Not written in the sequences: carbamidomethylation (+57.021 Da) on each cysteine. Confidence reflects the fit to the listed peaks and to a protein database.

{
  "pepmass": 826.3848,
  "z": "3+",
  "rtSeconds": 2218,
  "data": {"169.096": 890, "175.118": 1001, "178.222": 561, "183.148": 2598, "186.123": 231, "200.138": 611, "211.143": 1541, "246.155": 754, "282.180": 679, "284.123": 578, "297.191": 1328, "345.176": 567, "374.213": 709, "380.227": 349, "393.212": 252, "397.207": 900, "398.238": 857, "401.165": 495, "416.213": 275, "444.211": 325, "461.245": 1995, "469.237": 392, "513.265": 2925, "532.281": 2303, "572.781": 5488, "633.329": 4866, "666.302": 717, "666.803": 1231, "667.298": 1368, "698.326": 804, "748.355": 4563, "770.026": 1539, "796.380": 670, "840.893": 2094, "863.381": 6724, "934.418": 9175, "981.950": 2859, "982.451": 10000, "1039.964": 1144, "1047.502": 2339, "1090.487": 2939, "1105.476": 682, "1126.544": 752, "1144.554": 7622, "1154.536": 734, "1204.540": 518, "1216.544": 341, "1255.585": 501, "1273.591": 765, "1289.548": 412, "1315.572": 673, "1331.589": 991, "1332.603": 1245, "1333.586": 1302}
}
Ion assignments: y1 +R (175.118), y2 +A (246.155), y3 +Q (374.213), y4 +S (461.245), y5 +A (532.281), y6 +T (633.329), y7 +D (748.355), y8 +D (863.381), y9 +A (934.418), y10 +L (1047.502), y11 +P (1144.554), y11++ (572.781), y12 +E (1273.591), b2 +PA (169.096), b3 +K (297.191), b4 +T (398.238), b5 +D (513.265), b8 +PAD (796.380), b11 +LGD[Cation:Al] (1105.476), b12 +V (1204.540), b13 +E (1333.586), b13++ (667.298), y11-H2O (1126.544), y12-H2O (1255.585), b4-H2O (380.227), b13-H2O (1315.572), int(PL-CO) (183.148), int(AK) (200.138), int(PL) (211.143), int(PLA) (282.180), int(DPA) (284.123), int(KTD) (345.176), int(PADL) (397.207), int(AKTD) (416.213)
Best match: PAKTDPADLGDVEPLADDTASQAR and an aluminium ion in place of three protons (+23.958 Da), position not fixed by the fragments
ID confidence: 90%
Protein: Uncharacterized protein (MSMEI_5730, I7GFU6)
Location: 2-25
Precursor neutral mass: 2476.133 Da

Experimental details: The sample analysed here came from Mycolicibacterium smegmatis. FLAG pull-downs were used to find interaction partners of the essential transcription factor CarD and of ApeB in Mycobacterium smegmatis. Eluates from CarD-FLAG, ApeB-FLAG and untagged wild-type strains were analysed at exponential and stationary growth phase, one run each. Sample details: material: cells; genotype: CarD-FLAG; treatment: anhydrotetracycline induction; dose: 1 ng/mL anhydrotetracycline; time: stationary phase (24 h); medium: Middlebrook 7H9 with 0.2% glycerol and 0.05% Tween 80; extract: anti-FLAG immunoprecipitation eluate. enzyme=trypsin. Precursors were fragmented using HCD; instrument: Orbitrap Fusion Lumos.